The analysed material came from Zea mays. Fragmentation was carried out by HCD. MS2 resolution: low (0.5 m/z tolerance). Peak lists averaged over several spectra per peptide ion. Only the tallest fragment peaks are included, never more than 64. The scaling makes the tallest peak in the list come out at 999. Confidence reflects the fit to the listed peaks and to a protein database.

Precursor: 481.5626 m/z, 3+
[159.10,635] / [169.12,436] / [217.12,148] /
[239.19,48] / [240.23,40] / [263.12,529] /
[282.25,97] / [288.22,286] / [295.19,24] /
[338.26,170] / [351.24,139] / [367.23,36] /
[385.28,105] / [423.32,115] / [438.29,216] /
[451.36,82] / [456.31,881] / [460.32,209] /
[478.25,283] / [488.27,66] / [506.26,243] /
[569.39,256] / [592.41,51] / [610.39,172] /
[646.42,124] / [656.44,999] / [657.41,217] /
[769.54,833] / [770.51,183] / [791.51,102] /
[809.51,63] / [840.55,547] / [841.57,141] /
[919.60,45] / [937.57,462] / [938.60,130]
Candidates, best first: {"M(ox)DGWPALSIHGDK": "98%"}
Mods: oxidation on M1
Calculated monoisotopic mass: 1441.6660 Da
Explained intensity: 74%
Cleavages seen: 7 of 12
Order taken from the database: M1-D2, G3-W4, H10-K13
Marked peaks:
456.31: y4
569.39: y5
656.44: y6
769.54: y7
840.55: y8
937.57: y9
263.12: b2
506.26: b4
919.60: y9-H2O
460.32: y9-H2O 2+
488.27: b4-H2O
478.25: a4
385.28: y7 2+ or b7-H2O 2+
159.10: immonium W
657.41: y6 M+1
770.51: y7 M+1
841.57: y8 M+1
938.60: y9 M+1